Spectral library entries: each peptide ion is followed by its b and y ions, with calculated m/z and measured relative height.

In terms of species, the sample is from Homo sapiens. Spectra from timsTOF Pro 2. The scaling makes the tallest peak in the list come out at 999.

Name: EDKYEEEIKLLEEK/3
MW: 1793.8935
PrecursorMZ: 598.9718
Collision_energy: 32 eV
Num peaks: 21
276.155 526 y2
373.172 601 b3
380.234 999 y6^2+
405.198 601 y3
436.776 655 y7^2+
518.282 911 y4
565.819 412 y9^2+
630.340 547 y10^2+
631.366 513 y5
665.278 520 b5
711.872 999 y11^2+
759.461 317 y6
760.380 493 b12^2+
775.919 513 y12^2+
794.320 364 b6
833.433 338 y13^2+
872.545 257 y7
923.363 371 b7
1001.588 385 y8
1036.447 263 b8
1130.630 122 y9

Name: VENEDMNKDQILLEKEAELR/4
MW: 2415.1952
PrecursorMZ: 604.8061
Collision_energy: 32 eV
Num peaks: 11
288.203 529 y2
437.735 999 y7^2+
488.283 477 y4
494.277 536 y8^2+
587.231 379 b5
617.325 405 y5
745.420 359 y6
792.951 340 y13^2+
874.463 548 y7
987.547 594 y8
1100.631 131 y9

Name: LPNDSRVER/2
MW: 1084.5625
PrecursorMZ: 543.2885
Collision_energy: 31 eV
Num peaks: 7
403.230 999 y3
440.214 212 b4
646.363 279 y5
761.390 381 y6
782.416 412 b7
875.433 61 y7
911.458 182 b8

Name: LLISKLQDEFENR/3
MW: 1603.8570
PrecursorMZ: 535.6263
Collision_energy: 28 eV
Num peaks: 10
418.204 454 y3
525.746 999 y8^2+
589.794 82 y9^2+
633.310 881 y10^2+
689.852 690 y11^2+
694.315 191 y5
746.394 908 y12^2+
809.342 627 y6
937.401 381 y7
1050.485 363 y8

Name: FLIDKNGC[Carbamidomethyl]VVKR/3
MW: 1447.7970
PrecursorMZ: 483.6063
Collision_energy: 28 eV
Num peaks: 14
261.160 452 b2
374.244 311 b3
402.282 188 y3
480.774 599 y8^2+
501.351 288 y4
538.287 694 y9^2+
594.830 999 y10^2+
651.372 940 y11^2+
661.381 482 y5
718.403 582 y6
788.430 300 b7
832.446 823 y7
960.541 123 y8
1075.568 323 y9

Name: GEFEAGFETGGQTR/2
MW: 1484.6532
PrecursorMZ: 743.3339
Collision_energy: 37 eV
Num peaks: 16
276.167 701 y2
334.140 693 b3
463.182 999 b4
518.268 354 y5
534.219 362 b5
591.241 781 b6
619.316 508 y6
738.309 362 b7
748.358 330 y7
895.427 403 y8
952.448 580 y9
1023.485 338 y10
1025.421 169 b10
1152.528 193 y11
1210.501 89 b12
1299.596 475 y12

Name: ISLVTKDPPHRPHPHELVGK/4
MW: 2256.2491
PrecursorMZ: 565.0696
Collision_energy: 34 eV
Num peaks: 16
303.203 391 y3
314.207 432 b3
413.276 175 b4
416.287 502 y4
653.860 427 y11^2+
702.386 275 y12^2+
739.915 999 b13^2+
750.913 759 y13^2+
757.445 129 b7
779.441 391 y7
788.441 350 b14^2+
808.426 526 y14^2+
854.498 117 b8
872.474 380 y15^2+
921.492 526 b16^2+
1013.553 210 y9